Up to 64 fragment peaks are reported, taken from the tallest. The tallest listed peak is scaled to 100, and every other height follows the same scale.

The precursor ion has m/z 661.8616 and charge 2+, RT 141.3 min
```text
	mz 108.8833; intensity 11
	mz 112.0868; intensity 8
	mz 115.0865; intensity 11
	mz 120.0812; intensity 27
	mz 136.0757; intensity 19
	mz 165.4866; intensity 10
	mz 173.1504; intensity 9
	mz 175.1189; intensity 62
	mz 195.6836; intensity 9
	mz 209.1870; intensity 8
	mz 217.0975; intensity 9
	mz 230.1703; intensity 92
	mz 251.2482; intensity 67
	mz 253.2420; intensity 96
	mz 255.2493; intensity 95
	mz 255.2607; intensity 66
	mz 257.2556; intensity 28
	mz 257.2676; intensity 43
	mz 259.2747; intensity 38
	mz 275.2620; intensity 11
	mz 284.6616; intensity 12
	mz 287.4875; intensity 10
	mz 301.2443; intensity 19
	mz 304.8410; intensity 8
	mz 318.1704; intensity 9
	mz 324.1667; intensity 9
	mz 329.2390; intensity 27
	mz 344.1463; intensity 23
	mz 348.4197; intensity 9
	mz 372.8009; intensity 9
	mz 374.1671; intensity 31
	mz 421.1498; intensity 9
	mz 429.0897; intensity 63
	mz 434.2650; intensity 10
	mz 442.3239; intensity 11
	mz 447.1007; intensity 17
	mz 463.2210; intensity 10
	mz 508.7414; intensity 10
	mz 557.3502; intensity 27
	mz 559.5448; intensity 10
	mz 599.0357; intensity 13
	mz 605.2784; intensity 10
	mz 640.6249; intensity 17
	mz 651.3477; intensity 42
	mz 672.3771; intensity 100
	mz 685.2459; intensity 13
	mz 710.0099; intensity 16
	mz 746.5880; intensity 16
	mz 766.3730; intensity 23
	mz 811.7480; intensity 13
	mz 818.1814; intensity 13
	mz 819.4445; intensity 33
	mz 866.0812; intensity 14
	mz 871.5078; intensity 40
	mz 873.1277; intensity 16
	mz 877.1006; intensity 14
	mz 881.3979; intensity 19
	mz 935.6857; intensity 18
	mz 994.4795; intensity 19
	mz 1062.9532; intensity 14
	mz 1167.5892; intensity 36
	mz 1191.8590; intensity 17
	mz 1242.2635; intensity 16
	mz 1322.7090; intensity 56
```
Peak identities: 175.12 -> y1 | 651.35 -> y5 | 766.37 -> y6 | 881.40 -> y7 | 994.48 -> y8 | 329.24 -> b1 | 442.32 -> b2 | 557.35 -> b3 | 672.38 -> b4 | 819.44 -> b5 | 374.17 -> y3-NH3 | 301.24 -> a1 | 1322.71 -> prec | 344.15 -> int. LN[Deamidated]D | 463.22 -> int. DFLS | 112.09 -> R-NH3 immonium | 120.08 -> F immonium | 230.17 -> whole tag
Best hit: [TMT6plex]-VLN[Deamidated]DFLSER (confident, 99%)
Modifications: a TMT 6/10/11-plex tag on the N-terminus and deamidation on N3 | Formula: C56[13C]4H96N13[15N]O19 | Calculated monoisotopic mass: 1321.7081 Da | Precursor mass error: +0.4 ppm | Share of listed intensity explained: 38% | Cleavages seen: 6 of 8 | Source protein: Elongation factor 1-beta (A0A3Q2EGB0) | Residues whose order the peaks leave open: L6-E8

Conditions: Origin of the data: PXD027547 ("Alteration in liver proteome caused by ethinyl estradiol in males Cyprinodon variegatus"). Organism of origin: Cyprinodon variegatus. The peptides result from digestion with trypsin. Instrument = LTQ Orbitrap Elite.